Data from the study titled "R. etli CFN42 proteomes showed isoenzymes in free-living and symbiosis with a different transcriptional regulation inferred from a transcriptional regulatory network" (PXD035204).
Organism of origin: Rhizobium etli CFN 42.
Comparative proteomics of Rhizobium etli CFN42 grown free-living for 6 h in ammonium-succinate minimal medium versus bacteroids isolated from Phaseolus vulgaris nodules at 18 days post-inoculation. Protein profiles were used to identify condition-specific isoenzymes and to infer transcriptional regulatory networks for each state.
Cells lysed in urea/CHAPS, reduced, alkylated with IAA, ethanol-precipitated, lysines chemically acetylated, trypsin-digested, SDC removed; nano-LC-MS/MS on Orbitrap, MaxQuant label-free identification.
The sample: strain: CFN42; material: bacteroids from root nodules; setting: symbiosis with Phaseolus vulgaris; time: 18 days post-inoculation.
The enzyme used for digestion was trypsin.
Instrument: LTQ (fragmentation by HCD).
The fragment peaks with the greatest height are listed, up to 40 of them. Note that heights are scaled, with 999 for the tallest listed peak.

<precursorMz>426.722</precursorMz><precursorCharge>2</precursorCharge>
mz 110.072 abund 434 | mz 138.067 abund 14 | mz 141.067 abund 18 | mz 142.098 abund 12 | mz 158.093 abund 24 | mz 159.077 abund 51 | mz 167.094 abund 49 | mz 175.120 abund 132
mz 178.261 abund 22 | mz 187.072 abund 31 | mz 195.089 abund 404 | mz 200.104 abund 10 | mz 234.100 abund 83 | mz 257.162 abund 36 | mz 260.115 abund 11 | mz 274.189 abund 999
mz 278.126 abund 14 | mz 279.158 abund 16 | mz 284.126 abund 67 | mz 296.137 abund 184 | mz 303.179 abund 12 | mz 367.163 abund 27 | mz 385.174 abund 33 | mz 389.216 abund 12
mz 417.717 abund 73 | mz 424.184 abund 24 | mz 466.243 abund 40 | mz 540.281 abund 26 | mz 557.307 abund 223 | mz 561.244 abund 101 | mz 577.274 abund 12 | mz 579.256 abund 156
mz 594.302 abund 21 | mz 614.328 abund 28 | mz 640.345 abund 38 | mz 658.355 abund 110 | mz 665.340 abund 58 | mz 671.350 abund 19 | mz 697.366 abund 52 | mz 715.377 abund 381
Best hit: HGTPADVR
Confidence: firm
Chemical formula: C35H57N13O12 | Calculated mass: 851.4250 Da | Intensity explained: 90% | Bonds covered: 6 of 7 | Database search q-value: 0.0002 | Taxon: Rhizobium etli | Residues whose order the peaks leave open: P4-A5
Assigned peaks: y2 (274.19), imm(H) (110.07), b2 (195.09), y7 (715.38), y5 (557.31), b3 (296.14), b6 (579.26), y1 (175.12), y6 (658.36), b6-H2O (561.24), precursor-H2O++ (417.72), internal PAD (284.13), y7-H2O (697.37), internal GT (159.08), a2 (167.09), y6-H2O (640.35), y2-NH3 (257.16), internal TPAD (385.17), internal AD (187.07), y5-NH3 (540.28), y1-NH3 (158.09), internal GT-H2O (141.07), y5++ (279.16), b3-H2O (278.13), y3 (389.22)